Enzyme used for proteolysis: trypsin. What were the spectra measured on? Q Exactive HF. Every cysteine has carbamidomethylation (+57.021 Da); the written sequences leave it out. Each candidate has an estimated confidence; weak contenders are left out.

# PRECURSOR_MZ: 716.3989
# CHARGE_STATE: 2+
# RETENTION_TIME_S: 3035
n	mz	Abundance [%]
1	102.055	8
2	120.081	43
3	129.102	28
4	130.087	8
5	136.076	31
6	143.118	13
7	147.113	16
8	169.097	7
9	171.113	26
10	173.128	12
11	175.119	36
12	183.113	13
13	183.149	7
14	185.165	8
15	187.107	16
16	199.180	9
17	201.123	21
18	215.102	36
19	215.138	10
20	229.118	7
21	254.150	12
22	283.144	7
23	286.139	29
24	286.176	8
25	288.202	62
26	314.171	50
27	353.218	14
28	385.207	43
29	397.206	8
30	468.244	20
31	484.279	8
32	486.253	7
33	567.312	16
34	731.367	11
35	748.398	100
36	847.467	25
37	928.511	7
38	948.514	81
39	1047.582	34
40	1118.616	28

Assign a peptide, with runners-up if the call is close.
- VDVAVTVPFTDIR - confident, 99%

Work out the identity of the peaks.
748.398	y6
948.514	y8
288.202	y2
314.171	b3
120.081	imm(F)
385.207	b4
175.119	y1
215.102	b2
1047.582	y9
286.139	internal-DVA
1118.616	y10
171.113	internal-VA
847.467	y7
201.123	internal-VT
567.312	b6-H2O
187.107	a2
183.113	internal-VT-H2O
143.118	internal-VA-CO
173.128	internal-VT-CO
731.367	y6-NH3
286.176	a3
484.279	b5
229.118	internal-DI
928.511	b9

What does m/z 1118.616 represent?
The signal at m/z 1118.616 corresponds to y10, namely the last 10 residues (AVTVPFTDIR), charge 1+.